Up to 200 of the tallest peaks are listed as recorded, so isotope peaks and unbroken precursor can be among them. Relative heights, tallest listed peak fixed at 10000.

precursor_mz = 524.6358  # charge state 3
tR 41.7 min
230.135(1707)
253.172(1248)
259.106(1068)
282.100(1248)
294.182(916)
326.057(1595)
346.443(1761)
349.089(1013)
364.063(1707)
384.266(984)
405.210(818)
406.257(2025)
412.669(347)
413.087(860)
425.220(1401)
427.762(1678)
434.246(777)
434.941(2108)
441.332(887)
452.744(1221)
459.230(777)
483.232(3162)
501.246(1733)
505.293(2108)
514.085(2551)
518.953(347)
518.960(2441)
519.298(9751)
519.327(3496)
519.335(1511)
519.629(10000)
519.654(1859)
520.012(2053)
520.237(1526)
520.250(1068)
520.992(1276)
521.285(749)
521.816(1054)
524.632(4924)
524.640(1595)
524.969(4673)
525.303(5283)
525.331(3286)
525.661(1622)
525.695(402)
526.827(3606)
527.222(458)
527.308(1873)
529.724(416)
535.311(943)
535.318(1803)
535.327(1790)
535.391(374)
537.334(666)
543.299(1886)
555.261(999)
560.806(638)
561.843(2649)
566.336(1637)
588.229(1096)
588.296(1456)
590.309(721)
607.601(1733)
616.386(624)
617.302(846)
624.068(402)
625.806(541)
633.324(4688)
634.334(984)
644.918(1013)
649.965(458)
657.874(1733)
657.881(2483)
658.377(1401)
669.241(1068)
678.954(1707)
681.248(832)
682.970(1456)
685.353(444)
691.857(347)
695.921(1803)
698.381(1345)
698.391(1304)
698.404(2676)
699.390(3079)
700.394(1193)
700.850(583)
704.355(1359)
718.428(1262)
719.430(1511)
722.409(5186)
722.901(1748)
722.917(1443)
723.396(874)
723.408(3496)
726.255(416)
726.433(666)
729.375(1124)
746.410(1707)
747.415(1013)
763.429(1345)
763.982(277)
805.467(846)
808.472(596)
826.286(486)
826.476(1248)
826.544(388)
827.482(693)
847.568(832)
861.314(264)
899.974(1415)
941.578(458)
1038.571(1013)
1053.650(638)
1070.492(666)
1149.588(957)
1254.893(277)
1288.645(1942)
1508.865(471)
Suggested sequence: KEFDLLKYIQFK
Confidence: 99%
Formula: C77H118N16O19
Monoisotopic mass: 1570.8759 Da
Mass error: +6.1 ppm
Cleavages seen: 9 of 11
Organism: Mus musculus
Observed mass: 1570.886 Da
Fragment matches:
294.182  y2
405.210  b3
518.960  precursor-NH3^3
520.237  b4
524.632  precursor^3
524.969  precursor^3 M+1
525.303  precursor^3 M+2
526.827  y8^2
535.327  y4
633.324  b5
657.874  y10^2
658.377  y10^2 M+1
698.391  y5
722.409  y11^2
722.917  y11^2 M+1
729.375  b6-NH3
746.410  b6
747.415  b6 M+1
826.476  y6
827.482  y6 M+1

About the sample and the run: Sample source (organism): Mus musculus. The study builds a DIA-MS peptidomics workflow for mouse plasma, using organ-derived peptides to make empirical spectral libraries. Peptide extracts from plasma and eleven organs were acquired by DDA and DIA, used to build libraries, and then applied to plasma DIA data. Conditions of this sample: material: liver; extract: endogenous peptide extract. Enzyme field: none; sample not digested. Acquired on timsTOF HT.